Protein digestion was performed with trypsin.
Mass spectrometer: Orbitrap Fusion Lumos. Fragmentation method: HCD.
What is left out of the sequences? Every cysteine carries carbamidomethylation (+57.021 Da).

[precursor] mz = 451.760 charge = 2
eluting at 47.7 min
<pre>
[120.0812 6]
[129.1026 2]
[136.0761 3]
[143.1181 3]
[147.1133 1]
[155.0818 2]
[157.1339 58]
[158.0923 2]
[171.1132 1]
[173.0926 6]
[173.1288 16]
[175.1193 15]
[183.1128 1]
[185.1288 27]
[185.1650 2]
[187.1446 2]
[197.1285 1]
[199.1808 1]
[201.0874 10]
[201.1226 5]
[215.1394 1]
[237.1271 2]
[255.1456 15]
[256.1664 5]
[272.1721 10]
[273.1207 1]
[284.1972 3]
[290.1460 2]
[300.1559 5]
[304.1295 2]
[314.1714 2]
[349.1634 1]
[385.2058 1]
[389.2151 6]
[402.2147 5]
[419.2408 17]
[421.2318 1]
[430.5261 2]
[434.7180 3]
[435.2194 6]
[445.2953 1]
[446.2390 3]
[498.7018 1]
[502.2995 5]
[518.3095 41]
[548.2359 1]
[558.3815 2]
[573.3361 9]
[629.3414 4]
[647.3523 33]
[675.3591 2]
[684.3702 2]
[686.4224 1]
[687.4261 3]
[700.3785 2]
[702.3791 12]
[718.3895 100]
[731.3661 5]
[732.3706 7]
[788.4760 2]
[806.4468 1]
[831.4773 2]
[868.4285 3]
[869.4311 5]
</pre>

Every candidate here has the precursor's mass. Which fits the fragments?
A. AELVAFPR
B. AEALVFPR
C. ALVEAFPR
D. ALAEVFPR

Answer: D
How many b and y ions match? 6 for A, 7 for B, 7 for C and 10 for D.

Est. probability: 99%
Matched peaks: y1 (175.1193), y2 (272.1721), y3 (419.2408), y4 (518.3095), y5 (647.3523), y6 (718.3895), y7 (831.4773), b2 (185.1288), b3 (256.1664), b4 (385.2058), y1-NH3 (158.0923), y2-NH3 (255.1456), y3-NH3 (402.2147), y5-H2O (629.3414), y6-H2O (700.3785), a2 (157.1339), int AE-CO (173.0926), int AE (201.0874), int AEV (300.1559), int LAE (314.1714), Imm-F (120.0812)